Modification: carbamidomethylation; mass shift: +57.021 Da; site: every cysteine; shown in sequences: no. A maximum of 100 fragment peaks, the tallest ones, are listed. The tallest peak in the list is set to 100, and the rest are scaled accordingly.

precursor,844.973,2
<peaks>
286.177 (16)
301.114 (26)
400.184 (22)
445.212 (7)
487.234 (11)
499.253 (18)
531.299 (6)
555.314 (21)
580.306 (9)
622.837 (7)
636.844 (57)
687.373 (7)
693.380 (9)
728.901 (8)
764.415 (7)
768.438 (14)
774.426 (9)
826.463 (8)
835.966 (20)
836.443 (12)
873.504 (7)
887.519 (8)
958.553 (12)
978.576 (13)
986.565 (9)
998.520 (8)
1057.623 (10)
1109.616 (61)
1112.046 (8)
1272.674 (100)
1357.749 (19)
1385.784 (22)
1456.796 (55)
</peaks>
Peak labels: y3-H2O at 286.177 | b3 at 301.114 | b4 at 400.184 | b5 at 499.253 | b10++ at 555.314 | b11++ at 636.844 | b12++ at 693.380 | b13++ at 728.901 | b7 at 768.438 | prec-H2O++ at 835.966 | b9 at 978.576 | b10 at 1109.616 | b11 at 1272.674 | b13 at 1456.796
Plausible peptides:
#1 DGQVVIRPIMYIALT	99%
Modifications: none
Share of listed intensity explained: 70%
Bonds covered: 9 of 14
Protein: Dihydrolipoyllysine-residue succinyltransferase component of 2-oxoglutarate dehydrogenase complex (sucB, Q1CZK2)
Observed mass: 1687.931 Da
Order taken from the database: D1-Q3, I6-R7, P8-I9, L14-T15

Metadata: Taxonomy: Myxococcus xanthus DK 1622. enzyme=trypsin. Spectra were recorded on Orbitrap Exploris 480 using HCD fragmentation.